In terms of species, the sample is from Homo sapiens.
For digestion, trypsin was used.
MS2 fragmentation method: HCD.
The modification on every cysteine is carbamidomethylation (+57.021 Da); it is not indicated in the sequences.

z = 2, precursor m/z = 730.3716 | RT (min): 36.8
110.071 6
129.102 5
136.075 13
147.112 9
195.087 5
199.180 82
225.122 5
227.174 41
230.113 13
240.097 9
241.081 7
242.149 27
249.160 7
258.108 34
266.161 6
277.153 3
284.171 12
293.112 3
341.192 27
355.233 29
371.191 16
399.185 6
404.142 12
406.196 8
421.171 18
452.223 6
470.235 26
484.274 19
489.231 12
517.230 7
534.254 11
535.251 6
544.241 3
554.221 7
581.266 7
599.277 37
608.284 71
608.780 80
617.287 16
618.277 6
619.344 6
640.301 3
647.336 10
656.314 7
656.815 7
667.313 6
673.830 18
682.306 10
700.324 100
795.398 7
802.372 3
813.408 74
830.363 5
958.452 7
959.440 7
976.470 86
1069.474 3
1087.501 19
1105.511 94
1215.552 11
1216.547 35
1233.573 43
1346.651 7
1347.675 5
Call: ILQEYITQ(+0.98)EGHK
P(correct): 99%
PTMs: deamidation on Q8
Precursor mass error: -4.7 ppm
Share of listed intensity explained: 91%
From protein: AP-1 complex subunit mu-1 (AP1M1, Q9BXS5)
Location: 130-141
Protein's organism: Homo sapiens
Precursor neutral mass: 1458.729 Da
Order not fixed by the main ion series: none
Peak assignments: 700.32 (y6), 1105.51 (y9), 976.47 (y8), 199.18 (a2), 608.78 (y10-NH3^2+), 813.41 (y7), 608.28 (y10-H2O^2+), 1233.57 (y10), 227.17 (b2), 599.28 (y5), 1216.55 (y10-NH3), 258.11 (int. QE), 355.23 (b3), 341.19 (y3), 242.15 (int. LQ), 470.24 (y4), 1087.50 (y9-H2O), 484.27 (b4), 421.17 (int. QEY), 673.83 (y11^2+), 617.29 (y10^2+), 371.19 (int. LQE), 136.08 (imm Y), 230.11 (int. QE-CO), 284.17 (y2), 534.25 (int. LQEY), 1215.55 (y10-H2O), 647.34 (b5), 147.11 (y1), 240.10 (int. QE-H2O), 406.20 (int. EYI), 795.40 (y7-H2O), 1346.65 (y11), 958.45 (y8-H2O), 959.44 (y8-NH3), 581.27 (y5-H2O), 249.16 (int. YI-CO), 452.22 (y4-H2O), 110.07 (imm H), 619.34 (a5), 266.16 (y2-H2O), 129.10 (y1-H2O), 195.09 (int. GH), 293.11 (int. EY), 277.15 (int. YI)